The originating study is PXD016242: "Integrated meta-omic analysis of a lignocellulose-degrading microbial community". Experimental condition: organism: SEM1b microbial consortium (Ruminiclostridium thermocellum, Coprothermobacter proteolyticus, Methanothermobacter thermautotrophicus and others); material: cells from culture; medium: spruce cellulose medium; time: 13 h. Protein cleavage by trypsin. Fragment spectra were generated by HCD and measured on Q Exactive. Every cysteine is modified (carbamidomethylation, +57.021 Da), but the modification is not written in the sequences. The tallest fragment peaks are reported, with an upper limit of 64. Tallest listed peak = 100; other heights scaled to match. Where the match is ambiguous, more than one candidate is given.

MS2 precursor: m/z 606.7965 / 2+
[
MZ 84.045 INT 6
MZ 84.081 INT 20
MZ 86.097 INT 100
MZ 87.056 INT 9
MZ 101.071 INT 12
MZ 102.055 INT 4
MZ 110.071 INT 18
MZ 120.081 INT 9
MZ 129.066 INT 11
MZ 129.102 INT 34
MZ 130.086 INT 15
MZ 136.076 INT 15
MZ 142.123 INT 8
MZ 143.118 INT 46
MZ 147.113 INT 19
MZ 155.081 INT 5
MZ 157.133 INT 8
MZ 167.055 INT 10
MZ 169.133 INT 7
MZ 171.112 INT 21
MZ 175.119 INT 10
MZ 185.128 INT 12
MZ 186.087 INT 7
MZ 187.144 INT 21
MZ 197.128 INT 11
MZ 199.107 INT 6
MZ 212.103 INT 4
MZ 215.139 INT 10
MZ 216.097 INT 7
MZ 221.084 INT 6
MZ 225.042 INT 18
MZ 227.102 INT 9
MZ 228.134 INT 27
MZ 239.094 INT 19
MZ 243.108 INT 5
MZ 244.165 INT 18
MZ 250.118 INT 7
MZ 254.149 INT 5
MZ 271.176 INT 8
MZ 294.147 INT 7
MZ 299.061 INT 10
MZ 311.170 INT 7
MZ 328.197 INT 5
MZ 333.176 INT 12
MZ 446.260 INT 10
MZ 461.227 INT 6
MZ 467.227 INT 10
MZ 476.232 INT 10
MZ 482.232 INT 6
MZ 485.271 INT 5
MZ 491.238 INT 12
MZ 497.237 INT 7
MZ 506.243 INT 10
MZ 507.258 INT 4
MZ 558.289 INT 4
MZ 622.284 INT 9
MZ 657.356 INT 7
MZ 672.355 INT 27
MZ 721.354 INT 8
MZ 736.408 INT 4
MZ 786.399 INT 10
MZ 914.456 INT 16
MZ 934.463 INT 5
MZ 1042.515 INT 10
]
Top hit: ITNYVDNVM[+15.9949]K - 0.90
Modifications: oxidation on M9
Formula: C52H85N13O18S
Calculated mass: 1211.5856 Da
From protein: MotA/TolQ/ExbB proton channel domain-containing protein (Cthe_0320, A3DC79)
Protein positions: 426-435
Precursor neutral mass: 1211.578 Da
Fragment assignments:
84.081 → immonium K-NH3
86.097 → immonium L/I
87.056 → immonium N
129.102 → y1-H2O
130.086 → y1-NH3
136.076 → immonium Y
147.113 → y1
187.144 → a2
197.128 → b2-H2O
215.139 → b2
294.147 → y2
311.170 → b3-H2O
507.258 → y4
558.289 → y5-CH4SO
622.284 → y5
657.356 → y6-CH4SO
721.354 → y6
934.463 → y8-CH4SO
Likely co-fragmented peptide: GLGAGANPEIGEK/2 at m/z 606.82, with b2 171.112, b3 228.134, y3 333.176, y4 446.260, y6 672.355, y7 786.399, y9 914.456, y11 1042.515